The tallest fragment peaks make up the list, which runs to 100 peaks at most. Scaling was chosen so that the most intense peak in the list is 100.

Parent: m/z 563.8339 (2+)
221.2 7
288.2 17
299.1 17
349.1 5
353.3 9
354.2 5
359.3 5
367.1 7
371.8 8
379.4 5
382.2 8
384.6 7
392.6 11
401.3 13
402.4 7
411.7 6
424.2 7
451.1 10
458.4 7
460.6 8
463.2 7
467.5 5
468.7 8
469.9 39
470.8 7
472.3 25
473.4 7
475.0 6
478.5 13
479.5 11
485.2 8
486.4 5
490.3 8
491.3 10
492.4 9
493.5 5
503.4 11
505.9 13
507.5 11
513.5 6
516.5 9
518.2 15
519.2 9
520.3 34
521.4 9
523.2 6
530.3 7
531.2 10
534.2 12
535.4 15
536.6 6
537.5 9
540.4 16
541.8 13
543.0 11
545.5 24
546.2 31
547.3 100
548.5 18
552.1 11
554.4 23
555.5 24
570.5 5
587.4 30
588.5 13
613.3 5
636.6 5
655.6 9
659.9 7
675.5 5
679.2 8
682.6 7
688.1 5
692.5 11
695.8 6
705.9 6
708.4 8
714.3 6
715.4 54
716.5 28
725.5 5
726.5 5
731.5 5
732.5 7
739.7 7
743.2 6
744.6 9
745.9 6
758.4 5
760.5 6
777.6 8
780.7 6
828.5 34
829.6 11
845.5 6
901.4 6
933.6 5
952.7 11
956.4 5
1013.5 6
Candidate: LGQLQDALLR (high, 99%)
PTMs: none | Chemical formula: C49H87N15O15 | Intensity explained: 29% | Cleavages seen: 8 of 9 | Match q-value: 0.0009 | Observed mass: 1125.653 Da | Residues the ladder does not order: G2-Q3
Identified fragments: 288.2 -> y2, 401.3 -> y3, 472.3 -> y4, 587.4 -> y5, 715.4 -> y6, 828.5 -> y7, 507.5 -> y9^2, 299.1 -> b3, 540.4 -> b5, 726.5 -> b7, 952.7 -> b9, 469.9 -> y8-18^2, 708.4 -> b7-18, 473.4 -> y4+i, 588.5 -> y5+i, 716.5 -> y6+i, 829.6 -> y7+i

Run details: The sample comes from Granulicella sp. Cleavage enzyme: trypsin. Peptides were fragmented with CID and the spectra were recorded on LTQ Orbitrap Velos. Fragment masses are of low resolution, good to about 0.5 m/z.